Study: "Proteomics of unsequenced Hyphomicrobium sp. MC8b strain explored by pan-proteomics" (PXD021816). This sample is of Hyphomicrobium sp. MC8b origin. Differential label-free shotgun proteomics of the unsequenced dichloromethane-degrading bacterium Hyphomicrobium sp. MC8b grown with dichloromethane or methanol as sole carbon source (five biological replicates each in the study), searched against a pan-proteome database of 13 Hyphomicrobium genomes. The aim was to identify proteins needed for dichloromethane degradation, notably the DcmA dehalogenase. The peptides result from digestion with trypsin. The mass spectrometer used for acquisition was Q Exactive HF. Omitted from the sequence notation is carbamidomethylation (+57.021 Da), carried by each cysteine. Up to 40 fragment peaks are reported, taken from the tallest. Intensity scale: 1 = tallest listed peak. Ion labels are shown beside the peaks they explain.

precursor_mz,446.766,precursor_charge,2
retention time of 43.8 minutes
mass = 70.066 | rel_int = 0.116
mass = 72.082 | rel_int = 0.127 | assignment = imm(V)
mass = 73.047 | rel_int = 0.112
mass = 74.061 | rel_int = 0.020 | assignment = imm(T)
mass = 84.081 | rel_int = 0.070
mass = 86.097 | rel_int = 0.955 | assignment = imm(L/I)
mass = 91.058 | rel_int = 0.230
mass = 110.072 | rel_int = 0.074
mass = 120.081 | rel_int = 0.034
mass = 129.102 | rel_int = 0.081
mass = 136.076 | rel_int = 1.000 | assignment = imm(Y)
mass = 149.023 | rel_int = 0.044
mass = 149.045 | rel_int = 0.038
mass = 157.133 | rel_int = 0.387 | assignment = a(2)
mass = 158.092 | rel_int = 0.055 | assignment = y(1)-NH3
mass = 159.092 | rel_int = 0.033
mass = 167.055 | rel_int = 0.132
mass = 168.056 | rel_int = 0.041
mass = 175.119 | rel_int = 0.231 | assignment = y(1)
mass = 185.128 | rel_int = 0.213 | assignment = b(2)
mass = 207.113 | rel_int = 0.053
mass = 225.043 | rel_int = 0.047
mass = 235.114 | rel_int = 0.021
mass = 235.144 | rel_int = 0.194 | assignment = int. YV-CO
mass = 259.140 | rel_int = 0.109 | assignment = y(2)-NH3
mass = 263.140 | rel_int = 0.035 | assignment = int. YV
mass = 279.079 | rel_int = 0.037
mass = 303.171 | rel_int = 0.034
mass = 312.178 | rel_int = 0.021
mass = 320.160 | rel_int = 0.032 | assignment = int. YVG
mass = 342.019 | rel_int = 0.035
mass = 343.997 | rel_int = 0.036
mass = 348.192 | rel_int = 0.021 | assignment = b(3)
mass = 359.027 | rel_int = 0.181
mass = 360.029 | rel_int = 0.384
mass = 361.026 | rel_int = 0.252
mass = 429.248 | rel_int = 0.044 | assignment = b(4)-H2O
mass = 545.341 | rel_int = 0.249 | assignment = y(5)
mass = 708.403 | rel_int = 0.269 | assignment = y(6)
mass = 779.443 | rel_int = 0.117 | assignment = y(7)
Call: LAYVGITR [low]; LAYVGLTR [low]
The I/L forms fit the peaks equally well.
Observed mass: 891.517 Da